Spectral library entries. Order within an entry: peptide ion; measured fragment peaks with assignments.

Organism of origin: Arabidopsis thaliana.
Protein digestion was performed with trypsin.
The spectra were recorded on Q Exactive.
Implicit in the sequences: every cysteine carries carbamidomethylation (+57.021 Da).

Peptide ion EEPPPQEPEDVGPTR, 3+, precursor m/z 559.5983
870.431 → 100 y8
549.271 → 79 int(PPPQE)
430.248 → 77 y4
529.318 → 69 y5
435.721 → 65 y8 2+
644.336 → 60 y6
773.376 → 44 y7
420.235 → 33
342.142 → 28
452.208 → 26
890.389 → 21
373.223 → 19 y3
709.830 → 17
661.323 → 16 y12 2+
807.354 → 14 b7
999.483 → 14 y9
678.315 → 13 b6
521.275 → 13
698.889 → 11
981.456 → 11 y9-H2O
755.359 → 11 y7-H2O
593.797 → 11
1131.530 → 10
1025.781 → 9
1121.834 → 8
How sure: confident